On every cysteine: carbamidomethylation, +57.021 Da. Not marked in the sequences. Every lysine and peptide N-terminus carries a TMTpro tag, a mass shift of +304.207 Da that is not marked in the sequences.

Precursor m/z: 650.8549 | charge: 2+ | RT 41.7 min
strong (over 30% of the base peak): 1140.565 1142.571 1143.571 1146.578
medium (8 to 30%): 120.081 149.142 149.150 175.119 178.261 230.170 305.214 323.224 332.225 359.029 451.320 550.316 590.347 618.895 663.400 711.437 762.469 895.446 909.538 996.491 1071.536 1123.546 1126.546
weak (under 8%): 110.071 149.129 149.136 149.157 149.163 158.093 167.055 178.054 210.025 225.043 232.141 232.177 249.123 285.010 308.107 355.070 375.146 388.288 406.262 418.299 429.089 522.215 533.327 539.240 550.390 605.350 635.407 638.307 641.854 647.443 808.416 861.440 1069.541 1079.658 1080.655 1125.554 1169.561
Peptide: TSGIVFCGR (confidence 99%)
Mods: only the fixed ones; Chemical formula: C50[13C]7H94N14[15N]2O16S; Calculated mass: 1299.6930 Da; Bonds covered: 8 of 8; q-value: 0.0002; Protein: NK13 (Serpinb6b, O08804); Position in protein: 365-373; Species: Mus musculus; Precursor neutral mass: 1299.695 Da
Fragment annotation: {"175.119": "y1 +R", "232.141": "y2 +G", "539.240": "y4 +FC", "638.307": "y5 +V", "808.416": "y7 +GI", "895.446": "y8 +S", "406.262": "b1 +T", "550.316": "b3 +SG", "663.400": "b4 +I", "762.469": "b5 +V", "909.538": "b6 +F", "158.093": "y1-NH3", "375.146": "y3-NH3", "522.215": "y4-NH3", "635.407": "a4", "641.854": "parent-H2O^2", "120.081": "immonium F", "305.214": "whole tag"}

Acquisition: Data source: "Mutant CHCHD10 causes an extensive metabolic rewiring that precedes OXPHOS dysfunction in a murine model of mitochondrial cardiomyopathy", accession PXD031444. Sample from Mus musculus. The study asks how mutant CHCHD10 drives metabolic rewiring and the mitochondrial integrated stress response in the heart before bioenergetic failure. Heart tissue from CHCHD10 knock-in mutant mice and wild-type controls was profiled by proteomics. Experimental condition: material: heart. Proteolysis was carried out with trypsin. Fragmentation by HCD; spectra measured on Orbitrap Fusion Lumos.